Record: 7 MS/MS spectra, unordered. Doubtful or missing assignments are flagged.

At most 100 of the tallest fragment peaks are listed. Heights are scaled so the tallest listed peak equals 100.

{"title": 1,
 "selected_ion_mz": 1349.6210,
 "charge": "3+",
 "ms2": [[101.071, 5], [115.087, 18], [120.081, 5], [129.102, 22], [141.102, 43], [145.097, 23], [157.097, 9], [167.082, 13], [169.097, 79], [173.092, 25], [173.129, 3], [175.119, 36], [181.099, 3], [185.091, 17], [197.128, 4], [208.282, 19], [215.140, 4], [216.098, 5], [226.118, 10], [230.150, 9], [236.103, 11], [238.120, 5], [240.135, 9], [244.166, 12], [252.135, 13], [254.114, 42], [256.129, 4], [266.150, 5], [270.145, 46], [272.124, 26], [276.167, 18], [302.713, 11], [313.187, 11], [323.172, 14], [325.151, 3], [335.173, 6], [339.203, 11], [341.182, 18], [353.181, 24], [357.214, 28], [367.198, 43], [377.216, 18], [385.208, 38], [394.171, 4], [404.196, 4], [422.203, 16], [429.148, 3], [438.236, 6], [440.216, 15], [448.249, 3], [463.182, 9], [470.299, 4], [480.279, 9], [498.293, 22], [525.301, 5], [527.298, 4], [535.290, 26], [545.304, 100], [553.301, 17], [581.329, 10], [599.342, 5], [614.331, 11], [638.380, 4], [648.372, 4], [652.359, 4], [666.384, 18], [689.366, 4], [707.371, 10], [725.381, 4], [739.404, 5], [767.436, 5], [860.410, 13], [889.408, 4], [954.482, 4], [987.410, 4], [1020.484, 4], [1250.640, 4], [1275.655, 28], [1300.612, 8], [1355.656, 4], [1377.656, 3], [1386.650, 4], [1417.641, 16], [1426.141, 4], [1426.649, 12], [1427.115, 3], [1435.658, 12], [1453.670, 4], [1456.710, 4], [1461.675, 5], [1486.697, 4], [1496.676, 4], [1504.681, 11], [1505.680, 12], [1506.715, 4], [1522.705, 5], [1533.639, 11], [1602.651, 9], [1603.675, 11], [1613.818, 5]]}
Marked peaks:
175.119 → y1
276.167 → y2
377.216 → y3
448.249 → y4
545.304 → y5
987.410 → y9
1533.639 → y15
173.092 → b2
270.145 → b3
341.182 → b4
438.236 → b5
725.381 → b8
1486.697 → b29 2+
527.298 → y5-H2O
614.331 → y6-H3PO4
1435.658 → y15-H3PO4
1522.705 → y16-H3PO4
1602.651 → y16-H2O
1426.141 → y27-H2O 2+
1426.649 → y27-NH3 2+
1461.675 → y28-H2O 2+
1505.680 → y29-NH3 2+
252.135 → b3-H2O
323.172 → b4-H2O
707.371 → b8-H2O
145.097 → a2
313.187 → a4
238.120 → int APS-H2O
240.135 → int APA
254.114 → int PSS-H2O
256.129 → int APS
266.150 → int PAP
272.124 → int PSS
353.181 → int PAPS
385.208 → int PSSI
440.216 → int PAPSS
463.182 → int PYSD
498.293 → int PSSII
553.301 → int PAPSSI
Putative peptide: TAPAPSSIIT(ph)SAPYSDLTETLTKSPTSSSSSSTS(ph)PATTR picked at isotope +1 - likely, 65%
Neutral mass: 4045.841 Da (M+1 peak)

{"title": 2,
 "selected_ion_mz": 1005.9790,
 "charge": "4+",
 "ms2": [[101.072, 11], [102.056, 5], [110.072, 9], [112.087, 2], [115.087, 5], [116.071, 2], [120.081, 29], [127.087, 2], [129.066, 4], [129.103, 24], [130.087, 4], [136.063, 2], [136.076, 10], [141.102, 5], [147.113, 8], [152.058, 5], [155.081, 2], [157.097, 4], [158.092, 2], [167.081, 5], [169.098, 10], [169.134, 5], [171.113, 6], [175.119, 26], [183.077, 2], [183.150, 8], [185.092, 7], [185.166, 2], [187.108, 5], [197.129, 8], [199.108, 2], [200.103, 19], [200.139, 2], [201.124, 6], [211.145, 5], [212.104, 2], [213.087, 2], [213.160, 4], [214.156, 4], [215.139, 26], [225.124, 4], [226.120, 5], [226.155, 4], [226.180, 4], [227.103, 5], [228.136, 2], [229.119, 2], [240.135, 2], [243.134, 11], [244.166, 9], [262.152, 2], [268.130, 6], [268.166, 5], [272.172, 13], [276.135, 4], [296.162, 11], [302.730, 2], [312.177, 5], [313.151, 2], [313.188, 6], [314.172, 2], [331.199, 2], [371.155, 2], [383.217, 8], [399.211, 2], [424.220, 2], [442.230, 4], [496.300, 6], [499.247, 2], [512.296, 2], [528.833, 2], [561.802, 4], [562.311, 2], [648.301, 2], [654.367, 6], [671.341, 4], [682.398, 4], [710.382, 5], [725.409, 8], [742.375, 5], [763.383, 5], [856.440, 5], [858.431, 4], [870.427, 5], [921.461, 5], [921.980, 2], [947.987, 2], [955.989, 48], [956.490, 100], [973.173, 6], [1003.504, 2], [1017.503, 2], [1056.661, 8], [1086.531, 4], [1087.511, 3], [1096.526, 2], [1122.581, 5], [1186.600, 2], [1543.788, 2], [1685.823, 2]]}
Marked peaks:
175.119 → y1
312.177 → y2
383.217 → y3
496.300 → y4
654.367 → y6
725.409 → y7
856.440 → y8
1003.504 → y9
243.134 → b2
314.172 → b3
442.230 → b4
158.092 → y1-NH3
1543.788 → y15-H2O
1096.526 → y21-NH3 2+
225.124 → b2-H2O
296.162 → b3-H2O
424.220 → b4-H2O
102.056 → a1
215.139 → a2
313.151 → int QSP
313.188 → int IAQ
371.155 → int PTGD
648.301 → int PSTFQS
101.072 → immonium Q
110.072 → immonium H
112.087 → immonium R-NH3
120.081 → immonium F
Putative peptide: EIAQPTGDKTAAQFSVS(ph)PSTFQSPISSSSFMASALAHR picked at isotope +1 - long shot, 20%; else EIAQPTGDKTAAQFSVSPSTFQS(ph)PISSSSFMASALAHR picked at isotope +1 - long shot, 20%; else EIAQPTGDKTAAQFSVSPSTFQSPIS(ph)SSSFMASALAHR picked at isotope +1 - long shot, 10%; else EIAQPTGDKTAAQFSVSPSTFQSPISSS(ph)SFMASALAHR picked at isotope +1 - long shot, 10%
Neutral mass: 4019.887 Da (M+1 peak)

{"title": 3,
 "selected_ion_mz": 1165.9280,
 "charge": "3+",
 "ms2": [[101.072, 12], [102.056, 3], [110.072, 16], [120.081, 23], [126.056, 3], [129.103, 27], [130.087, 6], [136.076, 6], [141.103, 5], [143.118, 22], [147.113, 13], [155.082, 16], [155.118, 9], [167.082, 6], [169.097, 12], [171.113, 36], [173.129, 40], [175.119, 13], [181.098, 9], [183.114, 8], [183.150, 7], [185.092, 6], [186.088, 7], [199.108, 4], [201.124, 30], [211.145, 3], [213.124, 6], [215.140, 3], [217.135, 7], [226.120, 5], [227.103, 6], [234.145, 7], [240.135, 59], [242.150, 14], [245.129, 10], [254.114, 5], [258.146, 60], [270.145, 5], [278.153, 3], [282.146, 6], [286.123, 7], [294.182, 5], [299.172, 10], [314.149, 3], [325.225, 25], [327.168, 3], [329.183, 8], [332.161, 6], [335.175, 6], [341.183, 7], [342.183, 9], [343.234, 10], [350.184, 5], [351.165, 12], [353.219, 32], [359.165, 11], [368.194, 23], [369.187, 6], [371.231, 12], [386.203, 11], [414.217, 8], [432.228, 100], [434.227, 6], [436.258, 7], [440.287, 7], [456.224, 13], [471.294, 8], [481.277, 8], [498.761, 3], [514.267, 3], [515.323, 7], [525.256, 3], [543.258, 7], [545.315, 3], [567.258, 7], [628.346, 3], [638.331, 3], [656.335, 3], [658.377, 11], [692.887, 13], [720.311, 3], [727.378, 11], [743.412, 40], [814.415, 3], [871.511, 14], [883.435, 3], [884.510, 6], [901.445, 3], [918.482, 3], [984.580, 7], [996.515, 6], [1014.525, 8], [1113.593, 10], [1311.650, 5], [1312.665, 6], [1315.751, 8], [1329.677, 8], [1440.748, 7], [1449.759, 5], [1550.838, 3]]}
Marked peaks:
147.113 → y1
278.153 → y2
335.175 → y3
432.228 → y4
545.315 → y5
743.412 → y7
871.511 → y8
436.258 → y8 2+
984.580 → y9
1315.751 → y12
658.377 → y12 2+
171.113 → b2
258.146 → b3
371.231 → b4
129.103 → y1-H2O
130.087 → y1-NH3
414.217 → y4-H2O
628.346 → y6-H2O
692.887 → y13-H3PO4 2+
240.135 → b3-H2O
353.219 → b4-H2O
481.277 → b5-H2O
143.118 → a2
343.234 → a4
155.082 → int PG
167.082 → int PS-H2O
173.129 → int LS-CO
181.098 → int PT-H2O
183.114 → int LS-H2O
183.150 → int IP-CO
185.092 → int PS
199.108 → int PT
201.124 → int LS
211.145 → int IP
215.140 → int TI
217.135 → int PF-CO
226.120 → int QP
227.103 → int EP
242.150 → int IQ
245.129 → int PF
286.123 → int PGM
314.149 → int PSF-H2O
329.183 → int SIQ
332.161 → int PSF
342.183 → int PPF
386.203 → int NSLA
440.287 → int IKPT
456.224 → int PPFN
543.258 → int PPFNS
101.072 → immonium Q
102.056 → immonium E
120.081 → immonium F
Putative peptide: GLSIQPPFNSLASSLVSEPSS(ph)PSFIKPTIPGMK picked at isotope +2 - likely, 75%
Neutral mass: 3494.762 Da (M+2 peak)

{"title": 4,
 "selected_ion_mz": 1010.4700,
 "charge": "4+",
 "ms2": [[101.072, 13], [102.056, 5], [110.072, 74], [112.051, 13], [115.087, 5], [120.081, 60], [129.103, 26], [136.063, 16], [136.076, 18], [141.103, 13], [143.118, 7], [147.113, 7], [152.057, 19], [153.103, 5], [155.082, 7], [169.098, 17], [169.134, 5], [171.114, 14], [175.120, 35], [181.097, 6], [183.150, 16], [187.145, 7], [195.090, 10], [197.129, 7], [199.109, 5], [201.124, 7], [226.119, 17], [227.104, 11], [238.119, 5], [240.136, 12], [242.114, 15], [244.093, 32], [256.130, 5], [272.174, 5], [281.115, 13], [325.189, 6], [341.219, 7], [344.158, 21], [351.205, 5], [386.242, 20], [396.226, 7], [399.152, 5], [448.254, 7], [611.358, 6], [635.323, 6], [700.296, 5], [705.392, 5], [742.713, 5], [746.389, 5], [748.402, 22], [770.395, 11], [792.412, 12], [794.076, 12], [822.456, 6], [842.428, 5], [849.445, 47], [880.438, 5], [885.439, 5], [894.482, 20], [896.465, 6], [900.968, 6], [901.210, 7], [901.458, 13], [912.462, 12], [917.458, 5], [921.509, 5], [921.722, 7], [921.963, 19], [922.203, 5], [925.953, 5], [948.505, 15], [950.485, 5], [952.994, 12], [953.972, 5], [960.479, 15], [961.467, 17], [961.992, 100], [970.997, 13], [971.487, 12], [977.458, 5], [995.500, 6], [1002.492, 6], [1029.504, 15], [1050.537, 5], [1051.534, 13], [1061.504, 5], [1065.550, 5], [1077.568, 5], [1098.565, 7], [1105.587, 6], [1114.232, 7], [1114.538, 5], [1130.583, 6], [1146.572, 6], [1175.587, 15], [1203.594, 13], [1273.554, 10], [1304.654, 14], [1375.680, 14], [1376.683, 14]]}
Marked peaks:
175.120 → y1
448.254 → y4
705.392 → y7
792.412 → y8
849.445 → y9
948.505 → y10
1077.568 → y11
1146.572 → y34 3+
1114.538 → b21 2+
1203.594 → y13-H3PO4
1304.654 → y14-H3PO4
1375.680 → y15-H3PO4
971.487 → y20-H3PO4 2+
242.114 → b3-H3PO4
950.485 → b19-H3PO4 2+
1065.550 → b21-H3PO4 2+
101.072 → immonium Q
102.056 → immonium E
110.072 → immonium H
136.076 → immonium Y
1376.683 → y15-H3PO4 iso1
Putative peptide: SAT(ph)PYGQNHAGSAIPRPVLETQHAATGS(ph)EVGSASVSVSR picked at isotope +2 - toss-up, 45%; else S(ph)ATPYGQNHAGSAIPRPVLETQHAATGS(ph)EVGSASVSVSR picked at isotope +2 - long shot, 25%; else SATPYGQNHAGS(ph)AIPRPVLETQHAATGS(ph)EVGSASVSVSR picked at isotope +2 - long shot, 5%; else SAT(ph)PYGQNHAGSAIPRPVLETQHAAT(ph)GSEVGSASVSVSR picked at isotope +2 - long shot, 5%
Neutral mass: 4037.851 Da (M+2 peak)

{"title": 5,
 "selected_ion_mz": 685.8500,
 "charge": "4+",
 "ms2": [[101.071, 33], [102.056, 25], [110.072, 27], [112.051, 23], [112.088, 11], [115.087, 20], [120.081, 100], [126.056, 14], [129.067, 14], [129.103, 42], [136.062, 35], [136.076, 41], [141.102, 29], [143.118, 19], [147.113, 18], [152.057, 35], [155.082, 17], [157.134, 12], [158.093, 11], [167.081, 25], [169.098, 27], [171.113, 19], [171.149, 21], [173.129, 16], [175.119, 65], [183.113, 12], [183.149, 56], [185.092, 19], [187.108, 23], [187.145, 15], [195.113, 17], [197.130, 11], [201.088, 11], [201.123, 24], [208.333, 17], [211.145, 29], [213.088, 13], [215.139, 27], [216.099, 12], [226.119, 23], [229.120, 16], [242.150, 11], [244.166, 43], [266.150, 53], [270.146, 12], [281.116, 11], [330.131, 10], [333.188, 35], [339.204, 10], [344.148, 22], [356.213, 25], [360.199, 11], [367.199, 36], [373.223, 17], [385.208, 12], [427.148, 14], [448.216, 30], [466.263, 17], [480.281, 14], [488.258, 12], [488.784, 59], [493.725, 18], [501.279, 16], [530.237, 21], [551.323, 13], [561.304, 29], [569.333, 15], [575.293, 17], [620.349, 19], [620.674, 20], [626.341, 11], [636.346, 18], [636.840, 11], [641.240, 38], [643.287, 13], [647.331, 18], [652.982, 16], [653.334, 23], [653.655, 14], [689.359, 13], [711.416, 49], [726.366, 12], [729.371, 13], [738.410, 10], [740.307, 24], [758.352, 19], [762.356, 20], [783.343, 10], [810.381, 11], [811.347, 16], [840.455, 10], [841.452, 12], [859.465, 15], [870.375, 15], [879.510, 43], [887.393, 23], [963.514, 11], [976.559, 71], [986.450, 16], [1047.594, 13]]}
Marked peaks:
175.119 → y1
373.223 → y3
501.279 → y4
711.416 → y6
356.213 → y6 2+
879.510 → y8
976.559 → y9
488.784 → y9 2+
1047.594 → y10
158.093 → y1-NH3
758.352 → b7-H3PO4
887.393 → b8-H3PO4
266.150 → int APP
339.204 → int PIQ
385.208 → int PSVT
569.333 → int PSVTLA
101.071 → immonium Q
102.056 → immonium E
112.088 → immonium R-NH3
136.076 → immonium Y
Putative peptide: YS(ph)PTQQAEPIPSVTLAPPAPIQPTR picked at isotope +1 - likely, 75%; else YSPT(ph)QQAEPIPSVTLAPPAPIQPTR picked at isotope +1 - long shot, 15%
Neutral mass: 2739.371 Da (M+1 peak)

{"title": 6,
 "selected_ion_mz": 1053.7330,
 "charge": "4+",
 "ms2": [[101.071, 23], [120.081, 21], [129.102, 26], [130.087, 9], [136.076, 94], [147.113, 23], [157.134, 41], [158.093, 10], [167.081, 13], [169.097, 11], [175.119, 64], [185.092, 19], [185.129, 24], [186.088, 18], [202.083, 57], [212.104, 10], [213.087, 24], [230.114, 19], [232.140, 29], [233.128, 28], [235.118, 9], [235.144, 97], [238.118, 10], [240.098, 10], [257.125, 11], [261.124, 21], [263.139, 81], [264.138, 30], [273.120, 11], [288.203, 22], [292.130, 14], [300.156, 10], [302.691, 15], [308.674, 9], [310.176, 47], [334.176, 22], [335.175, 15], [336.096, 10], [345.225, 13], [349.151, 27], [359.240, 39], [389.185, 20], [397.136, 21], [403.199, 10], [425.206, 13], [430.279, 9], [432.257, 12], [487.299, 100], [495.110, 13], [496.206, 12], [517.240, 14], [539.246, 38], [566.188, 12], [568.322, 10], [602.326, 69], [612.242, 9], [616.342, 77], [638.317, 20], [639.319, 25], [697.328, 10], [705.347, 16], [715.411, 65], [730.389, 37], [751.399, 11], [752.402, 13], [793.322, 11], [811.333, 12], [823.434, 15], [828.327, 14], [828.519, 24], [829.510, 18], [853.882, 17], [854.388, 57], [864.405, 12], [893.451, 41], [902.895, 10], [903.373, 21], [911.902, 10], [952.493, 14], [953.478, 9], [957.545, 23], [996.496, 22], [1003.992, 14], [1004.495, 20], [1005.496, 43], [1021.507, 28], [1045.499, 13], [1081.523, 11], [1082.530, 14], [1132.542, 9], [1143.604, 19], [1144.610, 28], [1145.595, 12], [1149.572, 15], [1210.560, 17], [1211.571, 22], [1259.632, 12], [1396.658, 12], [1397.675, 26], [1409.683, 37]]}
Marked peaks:
175.119 → y1
232.140 → y2
345.225 → y3
432.257 → y4
616.342 → y6
308.674 → y6 2+
730.389 → y7
893.451 → y8
1021.507 → y9
1149.572 → y10
1409.683 → y12
705.347 → y12 2+
202.083 → b2
349.151 → b3
158.093 → y1-NH3
1132.542 → y10-NH3
811.333 → b7-NH3
212.104 → int PGG
336.096 → int PAS(ph)
389.185 → int QYP
517.240 → int PYQQ
101.071 → immonium Q
120.081 → immonium F
136.076 → immonium Y
Putative peptide: SNFSTQYPAS(ph)PPATQVPHNPGGQQQTPYQQYNPSSLGR picked at isotope +2 - toss-up, 60%; else SNFST(ph)QYPASPPATQVPHNPGGQQQTPYQQYNPSSLGR picked at isotope +2 - long shot, 10%; else SNFS(ph)TQYPASPPATQVPHNPGGQQQTPYQQYNPSSLGR picked at isotope +2 - long shot, 5%; else SNFSTQYPASPPATQVPHNPGGQQQT(ph)PYQQYNPSSLGR picked at isotope +2 - long shot, 5%
Neutral mass: 4210.903 Da (M+2 peak)

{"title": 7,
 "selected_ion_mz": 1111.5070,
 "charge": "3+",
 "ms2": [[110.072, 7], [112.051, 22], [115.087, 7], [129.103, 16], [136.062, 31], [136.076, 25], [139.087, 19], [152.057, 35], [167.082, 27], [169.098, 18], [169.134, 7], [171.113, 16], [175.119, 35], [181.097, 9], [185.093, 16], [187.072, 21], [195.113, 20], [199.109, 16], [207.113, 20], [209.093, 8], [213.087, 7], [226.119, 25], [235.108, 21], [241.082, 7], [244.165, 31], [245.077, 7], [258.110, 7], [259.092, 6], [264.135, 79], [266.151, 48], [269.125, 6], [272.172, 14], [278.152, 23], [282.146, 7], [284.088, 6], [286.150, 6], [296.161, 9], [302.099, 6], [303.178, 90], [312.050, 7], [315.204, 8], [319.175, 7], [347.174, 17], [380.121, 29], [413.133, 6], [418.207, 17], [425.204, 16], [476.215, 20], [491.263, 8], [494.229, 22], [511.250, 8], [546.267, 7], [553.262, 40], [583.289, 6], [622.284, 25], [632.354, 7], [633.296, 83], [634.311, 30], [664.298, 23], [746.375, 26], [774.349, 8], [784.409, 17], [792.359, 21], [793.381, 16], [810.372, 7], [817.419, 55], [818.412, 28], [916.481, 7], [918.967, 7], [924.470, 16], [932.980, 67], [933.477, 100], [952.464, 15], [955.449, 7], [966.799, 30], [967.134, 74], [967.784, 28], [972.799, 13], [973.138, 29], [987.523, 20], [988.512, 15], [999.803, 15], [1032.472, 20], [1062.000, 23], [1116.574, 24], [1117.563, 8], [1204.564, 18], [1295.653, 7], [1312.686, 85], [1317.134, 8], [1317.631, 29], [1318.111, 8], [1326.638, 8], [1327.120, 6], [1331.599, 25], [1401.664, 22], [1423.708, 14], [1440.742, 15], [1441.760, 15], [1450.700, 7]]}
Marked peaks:
175.119 → y1
319.175 → y3
633.296 → y6
1032.472 → y10
1331.599 → y13
235.108 → b2
1062.000 → y21-H3PO4 2+
1204.564 → y24-H3PO4 2+
583.289 → b6-H2O
207.113 → a2
136.076 → immonium Y
Putative peptide: YATPPAPQPSTSRPPS(ph)GLDGQNPSQSAENGSR picked at isotope +1 - long shot, 35%; else YATPPAPQPSTS(ph)RPPSGLDGQNPSQSAENGSR picked at isotope +1 - long shot, 30%; else YATPPAPQPS(ph)TSRPPSGLDGQNPSQSAENGSR picked at isotope +1 - long shot, 5%
Neutral mass: 3331.499 Da (M+1 peak)

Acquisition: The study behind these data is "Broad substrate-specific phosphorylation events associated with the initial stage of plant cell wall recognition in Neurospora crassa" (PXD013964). Organism(s): Neurospora crassa. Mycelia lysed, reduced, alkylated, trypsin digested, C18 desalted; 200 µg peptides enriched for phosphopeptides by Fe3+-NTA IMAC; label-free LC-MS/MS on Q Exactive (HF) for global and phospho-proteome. Proteins were subjected to digestion with trypsin.